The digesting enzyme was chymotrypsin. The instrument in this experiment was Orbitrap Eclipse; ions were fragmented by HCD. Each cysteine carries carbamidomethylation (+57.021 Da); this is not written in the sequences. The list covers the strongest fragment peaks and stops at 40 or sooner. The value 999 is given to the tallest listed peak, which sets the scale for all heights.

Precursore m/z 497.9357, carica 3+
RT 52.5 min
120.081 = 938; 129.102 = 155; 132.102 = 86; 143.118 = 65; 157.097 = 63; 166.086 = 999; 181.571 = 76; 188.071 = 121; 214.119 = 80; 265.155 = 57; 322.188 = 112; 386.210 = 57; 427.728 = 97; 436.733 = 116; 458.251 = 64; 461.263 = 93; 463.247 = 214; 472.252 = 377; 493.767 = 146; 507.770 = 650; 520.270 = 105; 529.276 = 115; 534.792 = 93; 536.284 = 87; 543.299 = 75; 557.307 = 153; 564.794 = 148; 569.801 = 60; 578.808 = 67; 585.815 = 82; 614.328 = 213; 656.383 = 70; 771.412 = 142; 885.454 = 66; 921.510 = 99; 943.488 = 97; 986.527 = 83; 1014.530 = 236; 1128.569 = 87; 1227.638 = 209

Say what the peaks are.
166.09 → y(1) +F
265.16 → y(2) +V
656.38 → b(7)
771.41 → b(8) +D
386.21 → b(8)++
436.73 → b(9)++ +T
943.49 → b(10) +A
472.25 → b(10)++
1014.53 → b(11) +A
507.77 → b(11)++
585.82 → b(13)++ +VG
1227.64 → b(14) +G
614.33 → b(14)++
427.73 → b(9)-H2O++
463.25 → b(10)-H2O++
129.10 → int(GV-CO)
157.10 → int(GV)
214.12 → int(GGV)
120.08 → imm F

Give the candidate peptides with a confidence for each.
KRGTGGVDTAAVGGVF
Probability correct: 0.99
Other candidates: none in contention

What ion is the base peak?
The peak at m/z 166.086 comes from y(1), that is, the last residue (F), charge 1+.

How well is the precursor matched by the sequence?
Expected m/z 497.9353; deviation +0.8 ppm.

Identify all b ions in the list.
b7, b8, b9, b10, b11, b13 and b14.

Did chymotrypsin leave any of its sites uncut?
No missed sites.